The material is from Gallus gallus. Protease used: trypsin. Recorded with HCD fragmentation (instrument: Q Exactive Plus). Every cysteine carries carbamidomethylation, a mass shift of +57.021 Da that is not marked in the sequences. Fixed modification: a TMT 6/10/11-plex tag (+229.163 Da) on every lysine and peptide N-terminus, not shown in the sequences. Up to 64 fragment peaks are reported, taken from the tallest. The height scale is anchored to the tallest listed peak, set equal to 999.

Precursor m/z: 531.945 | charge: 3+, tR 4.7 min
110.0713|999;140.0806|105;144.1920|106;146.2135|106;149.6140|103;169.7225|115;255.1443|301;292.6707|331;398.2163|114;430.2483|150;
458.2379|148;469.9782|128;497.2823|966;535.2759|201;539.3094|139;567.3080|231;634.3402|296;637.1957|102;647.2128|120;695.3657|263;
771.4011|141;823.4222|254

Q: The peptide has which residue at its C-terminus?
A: Arginine, written R.

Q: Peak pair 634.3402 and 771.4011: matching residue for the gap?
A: The residue mass of histidine (H) is 137.0589, which matches the gap of 137.0609.

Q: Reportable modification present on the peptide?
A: None to report.

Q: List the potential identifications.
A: AEHQQHHPQPR
Probability correct: 99%

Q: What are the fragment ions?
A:
* 110.0713 = immonium H
* 497.2823 = y4
* 255.1443 = y2-NH3
* 634.3402 = y5
* 695.3657 = b4
* 823.4222 = b5
* 567.3080 = b3
* 430.2483 = b2
* 771.4011 = y6
* 539.3094 = a3